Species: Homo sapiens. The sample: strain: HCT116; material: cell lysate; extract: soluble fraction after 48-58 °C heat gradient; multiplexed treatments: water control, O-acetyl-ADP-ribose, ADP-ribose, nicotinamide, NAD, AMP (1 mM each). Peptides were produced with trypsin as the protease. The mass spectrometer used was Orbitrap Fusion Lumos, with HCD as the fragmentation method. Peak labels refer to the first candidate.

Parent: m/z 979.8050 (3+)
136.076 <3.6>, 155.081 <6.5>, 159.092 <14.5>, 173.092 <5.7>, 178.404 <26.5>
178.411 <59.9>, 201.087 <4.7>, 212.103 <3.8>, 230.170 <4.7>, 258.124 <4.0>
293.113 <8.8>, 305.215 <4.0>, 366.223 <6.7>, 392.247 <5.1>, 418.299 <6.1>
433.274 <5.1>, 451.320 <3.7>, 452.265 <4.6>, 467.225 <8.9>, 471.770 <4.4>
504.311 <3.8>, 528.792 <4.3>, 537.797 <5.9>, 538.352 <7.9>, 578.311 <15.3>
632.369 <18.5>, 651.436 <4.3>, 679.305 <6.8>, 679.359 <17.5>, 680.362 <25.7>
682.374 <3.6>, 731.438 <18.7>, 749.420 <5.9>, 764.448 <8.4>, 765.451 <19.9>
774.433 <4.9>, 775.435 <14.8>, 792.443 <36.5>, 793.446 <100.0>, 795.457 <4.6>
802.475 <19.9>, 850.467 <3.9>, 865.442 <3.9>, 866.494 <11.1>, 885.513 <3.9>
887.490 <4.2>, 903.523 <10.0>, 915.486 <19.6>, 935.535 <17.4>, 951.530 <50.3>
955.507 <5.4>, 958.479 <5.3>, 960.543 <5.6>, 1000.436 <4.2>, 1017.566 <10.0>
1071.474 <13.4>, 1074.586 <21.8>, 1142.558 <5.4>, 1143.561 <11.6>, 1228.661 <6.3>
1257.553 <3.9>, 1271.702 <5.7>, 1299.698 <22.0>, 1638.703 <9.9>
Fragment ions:
1638.703: y15
433.274: b1
504.311: b2
632.369: b3
731.438: b4
802.475: b5
903.523: b6
960.543: b7
1017.566: b8
1074.586: b9
1228.661: b11
1299.698: b12
293.113: y2-H2O
885.513: b6-H2O
1271.702: a12
212.103: internal-GGP
467.225: internal-PPGSQ
136.076: Imm-Y
159.092: Imm-W
305.215: tag ion
Rank 1: [+304.2071]-QAQVATGGGPGAPPGSQPDYSAAWAEY
Confidence: 90%
Mods: a TMTpro tag on the N-terminus; Formula: C124[13C]7H190N32[15N]2O43; Intensity explained: 26%; Bonds covered: 11 of 26; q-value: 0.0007; Organism: Homo sapiens; Measured neutral mass: 2936.393 Da; Order not shown by the fragments: P10-G11, P13-Y27